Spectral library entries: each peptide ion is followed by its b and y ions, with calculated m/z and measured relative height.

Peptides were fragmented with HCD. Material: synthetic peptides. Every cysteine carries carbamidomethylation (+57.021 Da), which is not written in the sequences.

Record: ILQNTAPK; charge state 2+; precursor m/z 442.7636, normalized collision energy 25
[147.113,0.020] "y1"; [227.175,0.410] "b2"; [244.166,0.190] "y2"; [315.203,0.040] "y3";
[329.680,0.060] "y6++"; [355.234,0.040] "b3"; [386.222,0.190] "y7++"; [416.250,0.030] "y4";
[530.293,0.180] "y5"; [658.352,1.000] "y6"; [771.436,0.340] "y7"

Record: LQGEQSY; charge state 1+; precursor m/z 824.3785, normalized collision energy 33
[182.081,0.500] "y1"; [242.150,1.000] "b2"; [269.113,0.200] "y2"; [299.171,0.510] "b3";
[397.172,0.330] "y3"; [428.214,0.360] "b4"; [556.273,0.130] "b5"; [583.236,0.040] "y5";
[643.305,0.090] "b6"; [711.294,0.060] "y6"

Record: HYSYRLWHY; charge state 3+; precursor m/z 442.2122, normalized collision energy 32
[182.081,0.940] "y1"; [253.113,0.040] "y3++"; [301.130,1.000] "b2"; [319.140,0.690] "y2";
[354.167,0.430] "b5++"; [388.162,0.120] "b3"; [410.709,0.180] "b6++"; [503.748,0.510] "b7++";
[505.219,0.090] "y3"; [512.754,0.480] "y7++"; [551.225,0.060] "b4"; [572.278,0.240] "b8++";
[594.285,0.330] "y8++"; [707.326,0.150] "b5"; [774.405,0.070] "y5"; [820.410,0.130] "b6";
[937.468,0.060] "y6"; [1006.489,0.400] "b7"; [1024.500,0.230] "y7"

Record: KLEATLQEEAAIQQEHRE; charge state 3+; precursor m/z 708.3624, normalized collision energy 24
[242.186,0.200] "b2"; [304.162,0.200] "y2"; [441.220,0.200] "y3"; [470.236,0.200] "y7++";
[557.293,0.400] "b10++"; [698.322,0.400] "y5"; [826.380,0.600] "y6"; [876.929,0.400] "y15++";
[939.464,0.200] "y7"; [941.451,1.000] "y16++"; [997.993,0.600] "y17++"; [1184.616,0.200] "b11"

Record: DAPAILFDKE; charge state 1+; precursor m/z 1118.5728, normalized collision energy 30
[276.155,0.240] "y2"; [284.124,0.300] "b3"; [355.161,1.000] "b4"; [391.182,0.210] "y3";
[468.245,0.760] "b5"; [538.251,0.430] "y4"; [581.329,0.300] "b6"; [651.335,0.460] "y5";
[728.398,0.100] "b7"; [764.419,0.130] "y6"; [843.425,0.040] "b8"; [932.509,0.380] "y8";
[1003.546,0.110] "y9"

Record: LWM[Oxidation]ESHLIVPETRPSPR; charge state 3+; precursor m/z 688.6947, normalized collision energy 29
[175.119,0.320] "y1"; [272.172,0.550] "y2"; [300.171,0.440] "b2"; [357.206,1.000] "y6++";
[447.206,0.130] "b3"; [456.257,0.120] "y4"; [470.254,0.430] "y8++"; [519.788,0.360] "y9++";
[576.330,0.480] "y10++"; [632.872,0.740] "y11++"; [701.402,0.600] "y12++"; [744.918,0.610] "y13++";
[809.439,0.690] "y14++"; [842.448,0.080] "y7"; [882.957,0.660] "y15++"; [939.501,0.150] "y8";
[1026.508,0.140] "b8"; [1125.576,0.080] "b9"

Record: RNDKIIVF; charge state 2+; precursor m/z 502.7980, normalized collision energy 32
[166.086,0.390] "y1"; [257.640,0.020] "b4++"; [265.155,0.580] "y2"; [271.151,0.030] "b2";
[314.182,0.300] "b5++"; [370.724,0.540] "b6++"; [378.239,0.010] "y3"; [386.178,0.290] "b3";
[420.259,0.260] "b7++"; [514.273,0.660] "b4"; [627.357,1.000] "b5"; [740.441,0.880] "b6";
[839.510,0.100] "b7"

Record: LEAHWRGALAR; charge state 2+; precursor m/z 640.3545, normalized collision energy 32
[175.119,0.530] "y1"; [243.134,0.100] "b2"; [451.230,0.080] "b4"; [461.238,0.040] "b8++";
[483.773,0.090] "y8++"; [487.299,0.150] "y5"; [517.780,0.090] "b9++"; [519.291,1.000] "y9++";
[553.299,0.060] "b10++"; [637.309,0.040] "b5"; [793.410,0.030] "b6"; [1034.553,0.070] "b9";
[1105.590,0.220] "b10"